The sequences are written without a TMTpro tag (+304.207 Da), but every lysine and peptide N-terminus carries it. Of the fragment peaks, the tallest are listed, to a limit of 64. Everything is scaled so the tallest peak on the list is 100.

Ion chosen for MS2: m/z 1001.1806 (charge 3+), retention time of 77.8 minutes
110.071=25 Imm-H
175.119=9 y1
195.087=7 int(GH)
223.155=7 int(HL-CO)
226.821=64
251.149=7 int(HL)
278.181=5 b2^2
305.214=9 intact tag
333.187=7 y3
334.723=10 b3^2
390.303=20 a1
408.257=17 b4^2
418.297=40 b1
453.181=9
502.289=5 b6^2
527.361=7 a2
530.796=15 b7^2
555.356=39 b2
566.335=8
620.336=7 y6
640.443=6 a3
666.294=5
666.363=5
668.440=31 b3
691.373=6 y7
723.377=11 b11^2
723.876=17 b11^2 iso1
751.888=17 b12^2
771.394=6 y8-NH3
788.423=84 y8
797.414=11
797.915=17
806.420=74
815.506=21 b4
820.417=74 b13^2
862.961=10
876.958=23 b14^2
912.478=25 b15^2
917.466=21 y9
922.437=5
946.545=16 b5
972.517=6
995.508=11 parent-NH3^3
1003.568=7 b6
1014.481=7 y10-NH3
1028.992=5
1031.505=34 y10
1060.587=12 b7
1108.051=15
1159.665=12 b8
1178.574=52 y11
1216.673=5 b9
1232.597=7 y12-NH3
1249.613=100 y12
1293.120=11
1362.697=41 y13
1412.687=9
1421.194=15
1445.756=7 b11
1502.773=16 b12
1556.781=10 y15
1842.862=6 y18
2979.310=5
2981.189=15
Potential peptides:
* IHLFMGGVGNDGHIAFNEPASSLASR [99%]
Chemical formula: C126[13C]7H206N36[15N]2O39S
Monoisotopic mass: 3000.5201 Da
Mass error: -0.0 ppm
Neutral mass: 3000.520 Da

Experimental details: Enzyme: trypsin. Data were collected on Orbitrap Fusion Lumos.